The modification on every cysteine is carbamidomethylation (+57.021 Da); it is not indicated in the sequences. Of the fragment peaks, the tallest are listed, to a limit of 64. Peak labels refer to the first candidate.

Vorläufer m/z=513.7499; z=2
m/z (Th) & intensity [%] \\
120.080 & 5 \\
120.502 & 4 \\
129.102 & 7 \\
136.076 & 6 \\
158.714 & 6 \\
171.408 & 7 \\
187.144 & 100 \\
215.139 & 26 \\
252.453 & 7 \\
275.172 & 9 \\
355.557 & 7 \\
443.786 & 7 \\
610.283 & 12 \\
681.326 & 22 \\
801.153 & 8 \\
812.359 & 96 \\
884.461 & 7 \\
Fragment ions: 275.172 [y3 +AGK], 610.283 [y6 +GYD], 681.326 [y7 +A], 812.359 [y8 +M], 215.139 [b2 +TI], 129.102 [y1-H2O], 187.144 [a2], 136.076 [immonium Y]
Peptide candidates:
* TIMAGYDAGK (high)
Modifications: none
Chemical formula: C44H71N11O15S
Calculated monoisotopic mass: 1025.4852 Da
Mass error: +0.1 ppm
Intensity explained: 82%
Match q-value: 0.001
Organism: Trichoplusia ni
Neutral mass: 1025.485 Da
Residues the ladder does not order: T1-I2, G5-D7, A8-K10

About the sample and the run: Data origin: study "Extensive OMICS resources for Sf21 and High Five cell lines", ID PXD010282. The study covers Spodoptera frugiperda and Trichoplusia ni. Recorded for this sample: strain: High Five; material: cells; extract: tryptic peptides, high pH reversed-phase prefractionated; method: MaxQuant Andromeda peak list, HCD FTMS. Proteins were proteolysed with trypsin. The peak lists were processed by MaxQuant, which moves fragments of known charge to their 1+ m/z.